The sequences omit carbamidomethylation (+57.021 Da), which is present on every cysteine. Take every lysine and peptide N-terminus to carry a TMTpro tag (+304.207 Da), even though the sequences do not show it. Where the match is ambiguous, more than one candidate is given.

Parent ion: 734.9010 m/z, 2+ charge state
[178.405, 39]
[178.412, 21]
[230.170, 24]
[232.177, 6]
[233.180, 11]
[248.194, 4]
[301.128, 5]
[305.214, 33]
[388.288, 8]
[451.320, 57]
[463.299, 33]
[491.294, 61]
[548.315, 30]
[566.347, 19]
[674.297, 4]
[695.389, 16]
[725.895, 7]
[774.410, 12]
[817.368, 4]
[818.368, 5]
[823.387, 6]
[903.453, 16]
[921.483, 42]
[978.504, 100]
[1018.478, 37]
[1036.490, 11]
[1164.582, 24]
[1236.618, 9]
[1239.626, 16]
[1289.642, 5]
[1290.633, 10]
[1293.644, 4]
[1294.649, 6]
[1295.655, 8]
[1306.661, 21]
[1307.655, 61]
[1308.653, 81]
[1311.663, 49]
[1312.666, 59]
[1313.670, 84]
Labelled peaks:
mz,ion
451.320,y1
566.347,y2
695.389,y3
921.483,y5
978.504,y6
491.294,b1
548.315,b2
774.410,b4
903.453,b5
1018.478,b6
463.299,a1
725.895,p-H2O++
305.214,tag ion
Sequence: WGPEEDK [99%]
Calculated mass: 1467.7855 Da
Precursor mass error: +1.3 ppm
Bond coverage: 5 of 6
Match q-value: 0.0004
Residues the ladder does not order: P3-E4

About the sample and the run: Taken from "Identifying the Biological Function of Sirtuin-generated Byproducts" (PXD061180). The origin of the sample is Homo sapiens. Sample conditions: strain: HCT116; material: cell lysate; extract: soluble fraction after 48-58 °C heat gradient; multiplexed treatments: water control, O-acetyl-ADP-ribose, ADP-ribose, nicotinamide, NAD, AMP (1 mM each). Digest: trypsin. Instrument and fragmentation method: Orbitrap Fusion Lumos, HCD.